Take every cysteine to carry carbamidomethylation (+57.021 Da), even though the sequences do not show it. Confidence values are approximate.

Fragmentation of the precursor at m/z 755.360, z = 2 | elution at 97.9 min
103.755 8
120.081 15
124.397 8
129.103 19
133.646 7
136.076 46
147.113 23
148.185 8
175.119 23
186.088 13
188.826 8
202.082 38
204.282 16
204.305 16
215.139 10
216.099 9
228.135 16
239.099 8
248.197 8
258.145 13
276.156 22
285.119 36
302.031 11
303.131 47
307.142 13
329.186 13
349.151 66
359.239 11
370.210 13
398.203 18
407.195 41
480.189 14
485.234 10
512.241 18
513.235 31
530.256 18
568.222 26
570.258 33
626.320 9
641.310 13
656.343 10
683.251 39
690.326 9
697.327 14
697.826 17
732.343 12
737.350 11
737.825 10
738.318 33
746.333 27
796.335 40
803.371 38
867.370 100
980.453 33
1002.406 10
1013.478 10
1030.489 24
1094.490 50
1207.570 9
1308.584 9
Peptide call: SNTLNIALDNM[+15.9949]CK (confidence 0.99)
Protein: Catenin alpha-3 (CTNNA3, Q9UI47); Protein positions: 356-368
Labelled peaks:
y1-H2O 129.103
y1 147.113
b2 202.082
internal-TL 215.139
internal-NT 216.099
internal-LN 228.135
b3-H2O 285.119
b3 303.131
y2 307.142
b4-H2O 398.203
b5-H2O 512.241
b5-NH3 513.235
b5 530.256
y4 568.222
b6-NH3 626.320
y5 683.251
y6 796.335
y7-CH4SO 803.371
y7 867.370
y8 980.453
y9 1094.490
y10 1207.570

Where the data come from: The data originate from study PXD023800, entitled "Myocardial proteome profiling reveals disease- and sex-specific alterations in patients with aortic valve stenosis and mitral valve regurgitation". The sample was obtained from Homo sapiens. Recorded for this sample: run type: pooled QC; method: Q Exactive HF-X, label-free data-dependent acquisition, unfractionated. Proteins were cut into peptides with trypsin. Fragmentation mode: HCD.